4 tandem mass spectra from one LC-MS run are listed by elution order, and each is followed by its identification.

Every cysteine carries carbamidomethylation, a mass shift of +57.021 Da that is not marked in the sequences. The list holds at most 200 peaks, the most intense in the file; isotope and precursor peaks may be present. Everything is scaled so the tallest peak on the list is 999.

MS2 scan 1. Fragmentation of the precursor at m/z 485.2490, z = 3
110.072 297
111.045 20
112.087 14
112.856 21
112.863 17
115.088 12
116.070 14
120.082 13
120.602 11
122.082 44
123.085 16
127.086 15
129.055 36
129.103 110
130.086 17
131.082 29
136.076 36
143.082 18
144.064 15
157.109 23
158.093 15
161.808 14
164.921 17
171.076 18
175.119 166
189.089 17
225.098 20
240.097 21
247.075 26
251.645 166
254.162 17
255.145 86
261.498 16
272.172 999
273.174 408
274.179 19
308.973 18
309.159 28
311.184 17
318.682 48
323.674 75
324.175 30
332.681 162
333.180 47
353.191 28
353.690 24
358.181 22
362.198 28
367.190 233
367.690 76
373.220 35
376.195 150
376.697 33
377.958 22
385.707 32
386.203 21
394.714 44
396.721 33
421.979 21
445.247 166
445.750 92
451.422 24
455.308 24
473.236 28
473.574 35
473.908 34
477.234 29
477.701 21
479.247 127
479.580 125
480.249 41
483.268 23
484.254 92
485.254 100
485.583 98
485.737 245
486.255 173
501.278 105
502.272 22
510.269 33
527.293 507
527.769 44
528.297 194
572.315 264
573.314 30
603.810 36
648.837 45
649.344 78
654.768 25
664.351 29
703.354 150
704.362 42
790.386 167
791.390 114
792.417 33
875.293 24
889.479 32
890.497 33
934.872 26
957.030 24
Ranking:
1. RALADHSMAQTPR, 0.99
PTMs: none | Organism: Homo sapiens | Neutral mass: 1452.725 Da
Ion assignments:
- imm. H, 110.072
- imm. R-17, 112.087
- y1-18, 157.109
- y1-17, 158.093
- y1, 175.119
- int. HS, 225.098
- y2-18, 254.162
- y2-17, 255.145
- y2, 272.172
- y2 isotope, 273.174
- y2 2nd isotope, 274.179
- b6-18^2+, 323.674
- b6-18^2+ isotope, 324.175
- b6^2+, 332.681
- b6^2+ isotope, 333.180
- b7-18^2+, 367.190
- b7-18^2+ isotope, 367.690
- y3, 373.220
- b7^2+, 376.195
- b7^2+ isotope, 376.697
- b9^2+, 477.234
- precursor-18^3+, 479.247
- precursor-18^3+ isotope, 479.580
- y4-18, 483.268
- y4, 501.278
- b5-17, 510.269
- b5, 527.293
- b5 isotope, 528.297
- y5, 572.315
- y5 isotope, 573.314
- b6, 664.351
- y6, 703.354
- y6 isotope, 704.362
- y7, 790.386
- y7 isotope, 791.390

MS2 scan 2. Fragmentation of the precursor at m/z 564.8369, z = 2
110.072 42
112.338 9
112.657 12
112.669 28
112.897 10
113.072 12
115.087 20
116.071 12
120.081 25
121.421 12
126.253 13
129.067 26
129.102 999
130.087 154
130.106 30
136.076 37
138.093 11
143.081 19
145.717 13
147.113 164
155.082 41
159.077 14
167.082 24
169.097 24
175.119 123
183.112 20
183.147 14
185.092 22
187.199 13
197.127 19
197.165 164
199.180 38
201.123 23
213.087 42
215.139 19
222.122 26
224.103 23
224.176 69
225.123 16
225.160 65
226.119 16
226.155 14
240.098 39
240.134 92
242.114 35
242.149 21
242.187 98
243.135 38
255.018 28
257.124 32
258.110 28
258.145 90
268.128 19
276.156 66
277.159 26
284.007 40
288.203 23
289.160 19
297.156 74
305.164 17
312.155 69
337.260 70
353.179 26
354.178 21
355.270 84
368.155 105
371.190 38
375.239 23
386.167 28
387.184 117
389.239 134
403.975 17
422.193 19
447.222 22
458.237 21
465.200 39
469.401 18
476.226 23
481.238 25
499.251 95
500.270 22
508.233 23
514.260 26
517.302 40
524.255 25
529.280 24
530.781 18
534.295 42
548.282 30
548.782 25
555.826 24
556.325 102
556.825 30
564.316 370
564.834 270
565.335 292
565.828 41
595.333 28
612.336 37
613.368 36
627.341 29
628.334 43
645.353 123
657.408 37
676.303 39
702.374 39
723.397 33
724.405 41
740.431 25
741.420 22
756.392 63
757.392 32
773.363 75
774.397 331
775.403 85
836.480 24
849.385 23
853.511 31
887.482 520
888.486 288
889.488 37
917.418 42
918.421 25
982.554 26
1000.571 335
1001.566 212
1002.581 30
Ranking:
1. KLIQ[Deamidated]QQLEK, 0.99
PTMs: deamidation on Q4 | Organism: Homo sapiens | Neutral mass: 1127.659 Da
Ion assignments:
- y1-18, 129.102
- y1-17, 130.087
- y1-18 isotope, 130.106
- y1, 147.113
- int. IQ[Deamidated]-28, 215.139
- b2-18, 224.176
- b2-17, 225.160
- int. QL, 242.149
- b2, 242.187
- int. IQ[Deamidated], 243.135
- int. QQ, 257.124
- int. Q[Deamidated]Q, 258.110
- y2-18, 258.145
- y2, 276.156
- y2 isotope, 277.159
- b3-18, 337.260
- b3, 355.270
- int. IQ[Deamidated]Q, 371.190
- int. Q[Deamidated]QQ, 386.167
- y3, 389.239
- int. IQ[Deamidated]QQ, 499.251
- y4-17, 500.270
- y4, 517.302
- precursor-18^2+, 555.826
- precursor-17^2+, 556.325
- precursor-17^2+ isotope, 556.825
- precursor^2+, 564.834
- precursor^2+ isotope, 565.335
- y5-18, 627.341
- y5-17, 628.334
- y5, 645.353
- b6-17, 723.397
- b6, 740.431
- y6-18, 756.392
- y6-18 isotope, 757.392
- y6, 774.397
- y6 isotope, 775.403
- b7-17, 836.480
- b7, 853.511
- y7, 887.482
- y7 isotope, 888.486
- y7 2nd isotope, 889.488
- b8, 982.554
- y8, 1000.571
- y8 isotope, 1001.566

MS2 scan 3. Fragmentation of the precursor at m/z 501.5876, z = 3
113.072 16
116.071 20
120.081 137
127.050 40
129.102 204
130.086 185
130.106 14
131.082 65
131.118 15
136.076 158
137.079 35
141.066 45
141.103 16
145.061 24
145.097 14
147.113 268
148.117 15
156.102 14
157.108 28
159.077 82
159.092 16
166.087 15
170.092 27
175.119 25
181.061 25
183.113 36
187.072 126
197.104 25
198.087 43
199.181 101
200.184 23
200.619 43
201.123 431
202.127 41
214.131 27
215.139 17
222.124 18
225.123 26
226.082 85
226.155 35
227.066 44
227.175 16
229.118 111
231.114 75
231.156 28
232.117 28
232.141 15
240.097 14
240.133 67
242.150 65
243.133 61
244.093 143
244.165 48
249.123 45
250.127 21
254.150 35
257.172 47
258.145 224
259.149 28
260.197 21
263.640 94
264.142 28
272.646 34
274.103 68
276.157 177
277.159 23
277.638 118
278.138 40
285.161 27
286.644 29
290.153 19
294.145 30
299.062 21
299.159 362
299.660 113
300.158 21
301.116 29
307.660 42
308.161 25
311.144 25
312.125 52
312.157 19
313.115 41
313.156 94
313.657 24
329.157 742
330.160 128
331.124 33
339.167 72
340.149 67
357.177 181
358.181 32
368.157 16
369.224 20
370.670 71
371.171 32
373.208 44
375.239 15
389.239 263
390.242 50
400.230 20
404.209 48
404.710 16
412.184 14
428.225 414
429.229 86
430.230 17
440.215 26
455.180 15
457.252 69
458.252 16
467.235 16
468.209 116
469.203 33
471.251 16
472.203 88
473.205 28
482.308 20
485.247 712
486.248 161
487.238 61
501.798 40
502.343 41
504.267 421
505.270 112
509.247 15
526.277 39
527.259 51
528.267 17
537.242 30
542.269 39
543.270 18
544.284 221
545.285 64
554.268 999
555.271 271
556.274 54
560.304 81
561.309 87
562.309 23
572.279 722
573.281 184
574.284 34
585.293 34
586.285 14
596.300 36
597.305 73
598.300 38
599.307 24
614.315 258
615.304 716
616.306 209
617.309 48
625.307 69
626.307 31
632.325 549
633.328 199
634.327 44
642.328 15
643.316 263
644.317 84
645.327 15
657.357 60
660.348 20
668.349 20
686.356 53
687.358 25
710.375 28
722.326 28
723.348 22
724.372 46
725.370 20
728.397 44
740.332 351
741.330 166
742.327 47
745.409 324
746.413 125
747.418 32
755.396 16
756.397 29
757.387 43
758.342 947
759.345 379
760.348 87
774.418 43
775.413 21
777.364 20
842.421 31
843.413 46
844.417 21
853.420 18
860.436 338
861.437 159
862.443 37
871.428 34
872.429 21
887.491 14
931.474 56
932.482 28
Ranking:
1. RGDVGSADIQDLEK, 0.99
PTMs: none | Organism: Homo sapiens | Neutral mass: 1501.741 Da
Ion assignments:
- int. GS-18, 127.050
- y1-18, 129.102
- y1-17, 130.086
- y1-18 isotope, 130.106
- int. SA-28, 131.082
- int. SA-18, 141.066
- int. GS, 145.061
- y1, 147.113
- y1 isotope, 148.117
- int. SA, 159.077
- int. AD, 187.072
- b2-17, 197.104
- int. DI-28, 201.123
- int. DI-28 isotope, 202.127
- b2, 214.131
- int. LE-28, 215.139
- int. LE-18, 225.123
- int. DI, 229.118
- int. IQ, 242.150
- int. LE, 243.133
- int. QD, 244.093
- y2-18, 258.145
- y2-18 isotope, 259.149
- int. SAD, 274.103
- y2, 276.157
- y2 isotope, 277.159
- b6-18^2+, 277.638
- b6-18^2+ isotope, 278.138
- b6^2+, 286.644
- int. ADI, 300.158
- y5-18^2+, 307.660
- y5-18^2+ isotope, 308.161
- b3-18, 311.144
- b7-18^2+, 313.156
- b7-18^2+ isotope, 313.657
- b3, 329.157
- b3 isotope, 330.160
- int. GSAD, 331.124
- int. DIQ, 357.177
- int. DIQ isotope, 358.181
- b8-18^2+, 370.670
- b8-18^2+ isotope, 371.171
- y6^2+, 373.208
- y3, 389.239
- y3 isotope, 390.242
- a4, 400.230
- b4, 428.225
- b4 isotope, 429.229
- b4 2nd isotope, 430.230
- a5, 457.252
- a5 isotope, 458.252
- b5-18, 467.235
- int. DIQD, 472.203
- int. DIQD isotope, 473.205
- b5, 485.247
- b5 isotope, 486.248
- y4-17, 487.238
- y4, 504.267
- y4 isotope, 505.270
- a6, 544.284
- a6 isotope, 545.285
- b6-18, 554.268
- b6-18 isotope, 555.271
- b6-18 2nd isotope, 556.274
- b6, 572.279
- b6 isotope, 573.281
- b6 2nd isotope, 574.284
- y5-18, 614.315
- y5-17, 615.304
- y5-17 isotope, 616.306
- y5-17 2nd isotope, 617.309
- b7-18, 625.307
- b7-18 isotope, 626.307
- y5, 632.325
- y5 isotope, 633.328
- y5 2nd isotope, 634.327
- b7, 643.316
- b7 isotope, 644.317
- b7 2nd isotope, 645.327
- b8-18, 740.332
- b8-18 isotope, 741.330
- b8-18 2nd isotope, 742.327
- y6, 745.409
- y6 isotope, 746.413
- y6 2nd isotope, 747.418
- b8, 758.342
- b8 isotope, 759.345
- b8 2nd isotope, 760.348
- y7-18, 842.421
- y7-17, 843.413
- y7-17 isotope, 844.417
- b9-18, 853.420
- y7, 860.436
- y7 isotope, 861.437
- y7 2nd isotope, 862.443
- b9, 871.428
- b9 isotope, 872.429
- y8, 931.474
- y8 isotope, 932.482

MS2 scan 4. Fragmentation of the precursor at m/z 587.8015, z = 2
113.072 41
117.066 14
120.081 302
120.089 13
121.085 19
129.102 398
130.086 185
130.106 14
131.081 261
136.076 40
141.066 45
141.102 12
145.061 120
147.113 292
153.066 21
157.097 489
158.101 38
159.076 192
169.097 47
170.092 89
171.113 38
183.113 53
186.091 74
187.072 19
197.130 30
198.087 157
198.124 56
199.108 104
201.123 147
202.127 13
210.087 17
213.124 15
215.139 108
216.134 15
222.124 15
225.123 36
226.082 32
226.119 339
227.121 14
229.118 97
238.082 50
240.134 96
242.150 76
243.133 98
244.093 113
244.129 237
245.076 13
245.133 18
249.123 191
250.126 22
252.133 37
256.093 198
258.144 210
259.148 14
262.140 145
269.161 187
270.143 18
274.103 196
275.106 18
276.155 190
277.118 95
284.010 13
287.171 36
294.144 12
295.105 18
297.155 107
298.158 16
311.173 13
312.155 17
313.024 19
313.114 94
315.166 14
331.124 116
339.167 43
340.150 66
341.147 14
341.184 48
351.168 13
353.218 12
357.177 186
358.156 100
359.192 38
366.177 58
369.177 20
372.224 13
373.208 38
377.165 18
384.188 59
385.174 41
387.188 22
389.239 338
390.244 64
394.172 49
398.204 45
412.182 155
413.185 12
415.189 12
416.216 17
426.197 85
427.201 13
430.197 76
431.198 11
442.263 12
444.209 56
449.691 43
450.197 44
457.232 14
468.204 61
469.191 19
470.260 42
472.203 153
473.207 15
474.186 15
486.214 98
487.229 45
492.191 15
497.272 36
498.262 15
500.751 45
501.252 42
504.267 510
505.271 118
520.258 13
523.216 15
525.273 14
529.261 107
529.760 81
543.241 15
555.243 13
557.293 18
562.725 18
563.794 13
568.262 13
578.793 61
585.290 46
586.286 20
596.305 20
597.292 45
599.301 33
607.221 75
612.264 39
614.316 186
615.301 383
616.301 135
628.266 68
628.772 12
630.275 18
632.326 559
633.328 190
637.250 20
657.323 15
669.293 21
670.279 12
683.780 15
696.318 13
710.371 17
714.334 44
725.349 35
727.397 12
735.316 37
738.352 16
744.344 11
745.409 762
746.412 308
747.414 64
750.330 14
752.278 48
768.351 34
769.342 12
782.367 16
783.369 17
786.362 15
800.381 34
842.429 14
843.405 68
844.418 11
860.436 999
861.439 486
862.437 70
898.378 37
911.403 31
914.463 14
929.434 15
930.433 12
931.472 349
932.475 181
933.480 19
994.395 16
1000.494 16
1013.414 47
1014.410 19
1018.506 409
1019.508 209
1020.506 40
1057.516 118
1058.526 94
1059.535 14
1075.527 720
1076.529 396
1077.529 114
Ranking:
1. VGSADIQDLEK, 0.99
PTMs: none | Organism: Homo sapiens | Neutral mass: 1173.588 Da
Ion assignments:
- int. GS-28, 117.066
- a2, 129.102
- y1-17, 130.086
- a2 isotope, 130.106
- int. SA-28, 131.081
- int. SA-18, 141.066
- int. GS, 145.061
- y1, 147.113
- b2, 157.097
- b2 isotope, 158.101
- int. SA, 159.076
- int. AD, 187.072
- int. DI-28, 201.123
- int. DI-28 isotope, 202.127
- int. LE-28, 215.139
- a3, 216.134
- int. LE-18, 225.123
- b3-18, 226.119
- b3-18 isotope, 227.121
- int. DI, 229.118
- int. IQ, 242.150
- int. LE, 243.133
- int. QD, 244.093
- b3, 244.129
- b3 isotope, 245.133
- int. SAD-18, 256.093
- y2-18, 258.144
- y2-18 isotope, 259.148
- int. SAD, 274.103
- int. SAD isotope, 275.106
- y2, 276.155
- a4, 287.171
- b4-18, 297.155
- b4-18 isotope, 298.158
- b4, 315.166
- int. GSAD, 331.124
- int. DIQ, 357.177
- y6^2+, 373.208
- int. SADI, 387.188
- y3, 389.239
- y3 isotope, 390.244
- b5-18, 412.182
- b5-18 isotope, 413.185
- b5, 430.197
- b5 isotope, 431.198
- y8-18^2+, 457.232
- int. IQDL, 470.260
- int. DIQD, 472.203
- int. DIQD isotope, 473.207
- y9-18^2+, 500.751
- y9-18^2+ isotope, 501.252
- y4, 504.267
- y4 isotope, 505.271
- y10-18^2+, 529.261
- y10-18^2+ isotope, 529.760
- precursor-18^2+, 578.793
- y5-18, 614.316
- y5-17, 615.301
- y5-17 isotope, 616.301
- y5, 632.326
- y5 isotope, 633.328
- y6-18, 727.397
- y6, 745.409
- y6 isotope, 746.412
- y6 2nd isotope, 747.414
- b8-18, 768.351
- b8-17, 769.342
- b8, 786.362
- y7-18, 842.429
- y7-17, 843.405
- y7, 860.436
- y7 isotope, 861.439
- y7 2nd isotope, 862.437
- y8, 931.472
- y8 isotope, 932.475
- y8 2nd isotope, 933.480
- y9-18, 1000.494
- y9, 1018.506
- y9 isotope, 1019.508
- y9 2nd isotope, 1020.506
- y10-18, 1057.516
- y10-18 isotope, 1058.526
- y10-18 2nd isotope, 1059.535
- y10, 1075.527
- y10 isotope, 1076.529
- y10 2nd isotope, 1077.529

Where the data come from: Sample source (organism): Homo sapiens. The technique used to fragment the peptides was HCD.